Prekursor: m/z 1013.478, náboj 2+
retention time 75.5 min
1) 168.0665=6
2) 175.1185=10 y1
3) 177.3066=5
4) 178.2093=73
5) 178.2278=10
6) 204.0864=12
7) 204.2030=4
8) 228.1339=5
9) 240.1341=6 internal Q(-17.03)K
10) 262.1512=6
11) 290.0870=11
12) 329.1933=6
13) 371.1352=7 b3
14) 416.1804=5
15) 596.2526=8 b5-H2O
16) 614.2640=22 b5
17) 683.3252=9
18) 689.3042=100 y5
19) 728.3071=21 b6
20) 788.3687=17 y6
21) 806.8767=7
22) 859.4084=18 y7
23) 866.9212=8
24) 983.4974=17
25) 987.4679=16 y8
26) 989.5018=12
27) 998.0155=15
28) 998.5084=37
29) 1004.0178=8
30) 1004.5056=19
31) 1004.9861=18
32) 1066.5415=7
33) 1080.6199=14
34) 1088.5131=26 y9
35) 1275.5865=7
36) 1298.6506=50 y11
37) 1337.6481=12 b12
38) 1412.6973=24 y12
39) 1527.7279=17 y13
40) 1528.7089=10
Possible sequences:
1. C(+57.02)VQ(-17.03)KDNPLTQAVPEC(+57.02)QR (75%)
Precursor neutral mass: 2024.941 Da

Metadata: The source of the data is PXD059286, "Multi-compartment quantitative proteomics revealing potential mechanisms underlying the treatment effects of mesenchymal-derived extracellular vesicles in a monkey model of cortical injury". The sample derives from Macaca mulatta. Sample details: material: depleted plasma; health: cortical injury of primary motor cortex; time: 14 days after injury (before second infusion). Proteins were digested with trypsin. The instrument was Orbitrap Fusion Lumos, and the fragmentation method was HCD.